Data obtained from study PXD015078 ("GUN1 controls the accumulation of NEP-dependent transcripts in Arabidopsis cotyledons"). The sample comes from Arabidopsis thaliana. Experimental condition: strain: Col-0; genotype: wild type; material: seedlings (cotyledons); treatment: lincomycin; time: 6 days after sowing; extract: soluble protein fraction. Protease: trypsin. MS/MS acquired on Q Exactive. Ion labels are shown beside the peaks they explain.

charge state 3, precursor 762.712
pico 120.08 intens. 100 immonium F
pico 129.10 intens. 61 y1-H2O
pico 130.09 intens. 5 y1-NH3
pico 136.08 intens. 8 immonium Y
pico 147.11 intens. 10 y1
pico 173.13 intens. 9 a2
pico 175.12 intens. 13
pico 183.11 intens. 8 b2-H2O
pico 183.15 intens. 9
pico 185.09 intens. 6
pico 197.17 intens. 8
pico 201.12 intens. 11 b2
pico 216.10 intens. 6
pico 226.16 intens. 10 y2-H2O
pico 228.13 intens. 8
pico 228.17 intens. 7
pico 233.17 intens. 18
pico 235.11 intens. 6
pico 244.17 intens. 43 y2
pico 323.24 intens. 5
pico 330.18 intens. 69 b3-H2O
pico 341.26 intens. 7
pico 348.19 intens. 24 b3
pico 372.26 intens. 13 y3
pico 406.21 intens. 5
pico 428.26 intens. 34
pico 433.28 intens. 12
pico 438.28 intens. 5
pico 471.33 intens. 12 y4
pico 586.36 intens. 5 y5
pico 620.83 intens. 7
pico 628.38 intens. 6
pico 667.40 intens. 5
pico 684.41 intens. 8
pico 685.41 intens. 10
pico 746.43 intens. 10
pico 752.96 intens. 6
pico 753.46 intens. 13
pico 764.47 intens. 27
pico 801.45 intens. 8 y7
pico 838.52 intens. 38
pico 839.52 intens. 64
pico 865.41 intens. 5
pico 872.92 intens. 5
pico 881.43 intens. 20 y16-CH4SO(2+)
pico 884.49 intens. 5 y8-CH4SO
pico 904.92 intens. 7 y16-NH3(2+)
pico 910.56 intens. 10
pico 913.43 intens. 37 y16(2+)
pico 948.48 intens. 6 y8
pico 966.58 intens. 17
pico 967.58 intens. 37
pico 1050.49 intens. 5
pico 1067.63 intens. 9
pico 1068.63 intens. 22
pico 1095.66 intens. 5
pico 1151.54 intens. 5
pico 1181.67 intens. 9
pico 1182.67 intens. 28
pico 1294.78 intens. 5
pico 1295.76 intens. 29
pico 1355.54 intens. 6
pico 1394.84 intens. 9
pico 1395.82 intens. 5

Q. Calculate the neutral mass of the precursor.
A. Multiplying (m/z − 1.00728) by 3 gives a neutral mass of 2285.114 Da.

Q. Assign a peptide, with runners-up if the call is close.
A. LSFIPSSTNNNYM[+15.9949]SQDVKPK, confident, 99%

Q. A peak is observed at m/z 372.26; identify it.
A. m/z: 372.26 | Ion: y3 | Description: the last 3 residues (KPK), charge 1+

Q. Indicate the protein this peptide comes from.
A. Probable phosphoribosylformylglycinamidine synthase, chloroplastic/mitochondrial (At1g74260, Q9M8D3), residues 1122 to 1141 (not unique: other genes encoding it, 4).

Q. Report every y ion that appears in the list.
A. y1, y2, y3, y4, y5, y7, y8 and y16.

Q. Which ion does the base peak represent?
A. m/z 120.08 represents immonium F, namely the immonium ion of phenylalanine.